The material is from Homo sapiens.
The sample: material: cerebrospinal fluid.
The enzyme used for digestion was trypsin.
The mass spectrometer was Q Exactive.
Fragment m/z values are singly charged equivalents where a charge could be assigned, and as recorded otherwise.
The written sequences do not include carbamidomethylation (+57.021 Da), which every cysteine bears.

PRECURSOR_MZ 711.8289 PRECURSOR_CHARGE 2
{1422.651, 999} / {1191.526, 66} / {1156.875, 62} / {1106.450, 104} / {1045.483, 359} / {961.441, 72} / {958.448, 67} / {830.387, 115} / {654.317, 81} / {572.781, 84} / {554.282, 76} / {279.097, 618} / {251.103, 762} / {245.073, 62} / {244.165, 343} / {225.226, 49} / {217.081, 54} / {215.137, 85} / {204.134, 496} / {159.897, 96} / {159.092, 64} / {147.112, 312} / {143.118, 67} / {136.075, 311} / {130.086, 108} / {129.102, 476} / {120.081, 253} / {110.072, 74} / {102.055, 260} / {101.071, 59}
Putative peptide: DYVSQFEGSALGK with a sodium ion in place of a proton (+21.982 Da); the site is not settled 0.90
Protein match: Apolipoprotein A-I (APOA1, P02647); Species: Homo sapiens
Peak labels:
{1422.651, 999} (prec) / {1191.526, 66} (?) / {1156.875, 62} (?) / {1106.450, 104} (b10) / {1045.483, 359} (y10) / {961.441, 72} (?) / {958.448, 67} (y9) / {830.387, 115} (y8) / {654.317, 81} (y12++) / {572.781, 84} (y11++) / {554.282, 76} (?) / {279.097, 618} (b2) / {251.103, 762} (a2) / {245.073, 62} (?) / {244.165, 343} (?) / {225.226, 49} (?) / {217.081, 54} (?) / {215.137, 85} (?) / {204.134, 496} (y2) / {159.897, 96} (?) / {159.092, 64} (?) / {147.112, 312} (y1) / {143.118, 67} (?) / {136.075, 311} (imm. Y) / {130.086, 108} (y1-NH3) / {129.102, 476} (y1-H2O) / {120.081, 253} (imm. F) / {110.072, 74} (?) / {102.055, 260} (?) / {101.071, 59} (imm. Q)